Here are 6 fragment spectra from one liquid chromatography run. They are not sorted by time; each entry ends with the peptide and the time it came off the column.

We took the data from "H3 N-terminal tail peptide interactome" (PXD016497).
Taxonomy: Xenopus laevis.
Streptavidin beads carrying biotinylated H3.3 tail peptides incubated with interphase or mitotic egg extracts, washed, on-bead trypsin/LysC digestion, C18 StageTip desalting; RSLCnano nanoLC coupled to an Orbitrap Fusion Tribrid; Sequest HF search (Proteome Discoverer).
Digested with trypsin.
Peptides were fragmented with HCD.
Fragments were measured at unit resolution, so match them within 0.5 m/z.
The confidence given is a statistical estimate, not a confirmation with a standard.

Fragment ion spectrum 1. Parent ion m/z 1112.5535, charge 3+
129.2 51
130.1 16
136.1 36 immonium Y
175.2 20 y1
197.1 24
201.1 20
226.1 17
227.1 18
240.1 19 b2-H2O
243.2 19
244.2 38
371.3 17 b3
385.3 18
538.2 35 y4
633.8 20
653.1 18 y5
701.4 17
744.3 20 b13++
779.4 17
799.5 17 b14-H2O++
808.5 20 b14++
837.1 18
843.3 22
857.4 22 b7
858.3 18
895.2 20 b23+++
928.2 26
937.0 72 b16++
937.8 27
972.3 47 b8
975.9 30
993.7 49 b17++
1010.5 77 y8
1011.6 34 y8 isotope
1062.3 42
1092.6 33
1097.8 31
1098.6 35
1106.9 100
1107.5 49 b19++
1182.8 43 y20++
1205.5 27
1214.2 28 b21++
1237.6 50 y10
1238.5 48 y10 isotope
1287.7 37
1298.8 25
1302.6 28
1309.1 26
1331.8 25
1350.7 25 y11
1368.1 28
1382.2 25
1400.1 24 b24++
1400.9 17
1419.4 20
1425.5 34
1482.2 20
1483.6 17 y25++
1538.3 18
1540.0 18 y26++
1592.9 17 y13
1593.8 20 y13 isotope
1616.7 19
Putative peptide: TRLEELDDLEEGSQKELLNLTQQDYISR (prob. 99%)
RT (min): 84.4

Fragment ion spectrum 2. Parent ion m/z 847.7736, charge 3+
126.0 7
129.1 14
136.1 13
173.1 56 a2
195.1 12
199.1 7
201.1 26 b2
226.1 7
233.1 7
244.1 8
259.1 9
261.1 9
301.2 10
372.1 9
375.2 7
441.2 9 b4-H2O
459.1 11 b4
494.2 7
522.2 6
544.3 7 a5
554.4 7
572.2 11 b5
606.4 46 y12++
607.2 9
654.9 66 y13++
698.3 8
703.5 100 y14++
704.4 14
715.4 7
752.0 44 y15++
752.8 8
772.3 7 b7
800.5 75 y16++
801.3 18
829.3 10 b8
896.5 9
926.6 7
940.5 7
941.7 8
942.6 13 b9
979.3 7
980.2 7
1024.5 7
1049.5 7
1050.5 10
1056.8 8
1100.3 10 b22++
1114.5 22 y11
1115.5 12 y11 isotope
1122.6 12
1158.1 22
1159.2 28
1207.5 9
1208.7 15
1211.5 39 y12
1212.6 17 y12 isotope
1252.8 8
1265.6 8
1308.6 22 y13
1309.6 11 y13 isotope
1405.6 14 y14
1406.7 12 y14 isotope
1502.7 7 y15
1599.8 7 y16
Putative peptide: SLEEILSGIPPPPPPAMTNEAGAPR (prob. 99%)
RT (min): 95.7

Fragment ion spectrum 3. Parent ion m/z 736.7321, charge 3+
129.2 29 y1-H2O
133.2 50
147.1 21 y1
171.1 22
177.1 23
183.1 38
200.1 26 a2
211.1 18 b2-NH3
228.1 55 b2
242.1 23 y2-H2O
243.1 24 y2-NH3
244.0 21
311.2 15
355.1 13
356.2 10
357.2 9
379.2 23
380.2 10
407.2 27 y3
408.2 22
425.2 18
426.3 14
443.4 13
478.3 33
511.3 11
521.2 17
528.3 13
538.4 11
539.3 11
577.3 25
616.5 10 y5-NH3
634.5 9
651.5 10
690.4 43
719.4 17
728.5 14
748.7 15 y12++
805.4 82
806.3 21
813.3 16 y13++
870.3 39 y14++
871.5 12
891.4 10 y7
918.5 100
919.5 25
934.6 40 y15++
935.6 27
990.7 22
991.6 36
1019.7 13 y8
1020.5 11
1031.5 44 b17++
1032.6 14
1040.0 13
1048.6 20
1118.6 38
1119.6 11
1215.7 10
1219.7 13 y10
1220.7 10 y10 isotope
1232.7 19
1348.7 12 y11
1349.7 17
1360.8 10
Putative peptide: LNLENEFESLKEELIFLK (prob. 99%)
RT (min): 109.5

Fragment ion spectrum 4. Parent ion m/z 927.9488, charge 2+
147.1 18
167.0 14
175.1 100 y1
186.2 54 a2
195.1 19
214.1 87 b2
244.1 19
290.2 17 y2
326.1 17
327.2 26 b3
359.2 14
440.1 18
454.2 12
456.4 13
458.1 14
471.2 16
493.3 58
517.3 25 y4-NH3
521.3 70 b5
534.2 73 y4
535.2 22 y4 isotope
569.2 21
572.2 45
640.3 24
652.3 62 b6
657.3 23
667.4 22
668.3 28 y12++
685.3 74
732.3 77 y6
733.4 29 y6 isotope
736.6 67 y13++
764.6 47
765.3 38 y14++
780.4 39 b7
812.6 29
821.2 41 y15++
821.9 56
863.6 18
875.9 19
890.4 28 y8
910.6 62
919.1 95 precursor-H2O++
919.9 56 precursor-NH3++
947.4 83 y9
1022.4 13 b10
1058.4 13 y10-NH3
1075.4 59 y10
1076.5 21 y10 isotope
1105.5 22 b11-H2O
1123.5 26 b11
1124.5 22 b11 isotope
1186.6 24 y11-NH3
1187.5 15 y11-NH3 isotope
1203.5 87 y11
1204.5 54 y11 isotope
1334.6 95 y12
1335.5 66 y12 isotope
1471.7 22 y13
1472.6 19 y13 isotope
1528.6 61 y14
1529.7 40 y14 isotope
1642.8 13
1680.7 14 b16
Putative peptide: NVLGHMQQGGTPTPFDR (prob. 99%)
RT (min): 38.1

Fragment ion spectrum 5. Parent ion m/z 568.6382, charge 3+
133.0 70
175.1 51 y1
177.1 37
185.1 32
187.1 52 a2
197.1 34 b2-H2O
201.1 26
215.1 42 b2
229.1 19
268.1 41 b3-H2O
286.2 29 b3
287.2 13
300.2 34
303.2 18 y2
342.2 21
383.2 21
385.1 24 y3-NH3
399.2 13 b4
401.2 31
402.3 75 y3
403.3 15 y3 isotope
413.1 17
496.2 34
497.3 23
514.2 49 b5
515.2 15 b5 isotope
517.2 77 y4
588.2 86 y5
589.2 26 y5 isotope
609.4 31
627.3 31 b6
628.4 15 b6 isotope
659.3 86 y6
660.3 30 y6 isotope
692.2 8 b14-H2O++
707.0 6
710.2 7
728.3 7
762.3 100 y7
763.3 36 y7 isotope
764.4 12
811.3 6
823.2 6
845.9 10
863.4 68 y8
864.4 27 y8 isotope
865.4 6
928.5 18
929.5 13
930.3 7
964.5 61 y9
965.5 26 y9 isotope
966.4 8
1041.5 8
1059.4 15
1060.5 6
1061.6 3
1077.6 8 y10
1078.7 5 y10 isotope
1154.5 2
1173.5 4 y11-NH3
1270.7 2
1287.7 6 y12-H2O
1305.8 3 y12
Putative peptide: LTAIDILTTCAADVQR (prob. 99%)
RT (min): 105.6

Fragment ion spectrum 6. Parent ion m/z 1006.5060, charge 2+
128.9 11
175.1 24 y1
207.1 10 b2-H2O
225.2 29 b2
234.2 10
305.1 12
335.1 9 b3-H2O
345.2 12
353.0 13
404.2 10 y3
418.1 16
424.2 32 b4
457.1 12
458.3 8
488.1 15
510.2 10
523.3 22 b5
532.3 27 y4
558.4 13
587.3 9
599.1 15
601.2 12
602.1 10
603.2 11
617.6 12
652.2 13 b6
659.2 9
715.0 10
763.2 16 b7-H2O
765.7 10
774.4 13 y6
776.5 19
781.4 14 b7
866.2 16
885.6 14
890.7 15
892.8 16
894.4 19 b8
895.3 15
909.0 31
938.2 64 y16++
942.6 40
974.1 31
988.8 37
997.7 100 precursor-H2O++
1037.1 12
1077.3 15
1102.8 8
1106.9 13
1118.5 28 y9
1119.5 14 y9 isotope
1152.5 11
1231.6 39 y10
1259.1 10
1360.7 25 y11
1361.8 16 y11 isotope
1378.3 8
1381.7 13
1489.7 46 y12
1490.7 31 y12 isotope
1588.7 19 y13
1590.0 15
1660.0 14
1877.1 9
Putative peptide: HSQAVEELSEQLEQTKR (prob. 99%)
RT (min): 30.9